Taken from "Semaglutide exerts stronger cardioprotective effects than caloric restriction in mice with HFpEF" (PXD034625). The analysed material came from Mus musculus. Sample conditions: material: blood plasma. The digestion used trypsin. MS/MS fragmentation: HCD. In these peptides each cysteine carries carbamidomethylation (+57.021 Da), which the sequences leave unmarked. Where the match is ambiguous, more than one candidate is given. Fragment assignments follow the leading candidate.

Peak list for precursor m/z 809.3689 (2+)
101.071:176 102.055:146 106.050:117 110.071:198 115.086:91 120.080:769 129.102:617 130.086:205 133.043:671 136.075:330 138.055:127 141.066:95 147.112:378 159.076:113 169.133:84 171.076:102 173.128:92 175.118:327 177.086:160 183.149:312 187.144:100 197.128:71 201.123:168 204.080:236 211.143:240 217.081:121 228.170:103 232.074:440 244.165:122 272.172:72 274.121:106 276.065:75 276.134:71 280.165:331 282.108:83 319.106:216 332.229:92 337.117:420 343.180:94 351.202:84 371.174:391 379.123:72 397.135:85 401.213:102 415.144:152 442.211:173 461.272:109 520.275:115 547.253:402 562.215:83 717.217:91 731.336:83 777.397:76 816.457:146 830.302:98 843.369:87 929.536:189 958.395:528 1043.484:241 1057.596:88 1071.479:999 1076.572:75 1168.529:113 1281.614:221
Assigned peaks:
106.050  y1 +S
177.086  y2 +A
337.117  y3 +C
547.253  y5 +PL
520.275  b4
843.369  b6 +YC
958.395  b7 +D
1071.479  b8 +I
1168.529  b9 +P
1281.614  b10 +L
159.076  y2-H2O
319.106  y3-H2O
1043.484  a8
371.174  int(PLC)
442.211  int(PLCA)
133.043  imm(C(cam))
136.075  imm(Y)
Sequence: KLYDYCDIPLCAS
Conf.: very high, 99%
Molecular formula: C71H108N16O23S2; Monoisotopic mass: 1616.7215 Da; Intensity explained: 41%; Bond coverage: 8 of 12; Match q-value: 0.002; Protein: Plasminogen (Plg, P20918); Peptide ends: one end was not made by the enzyme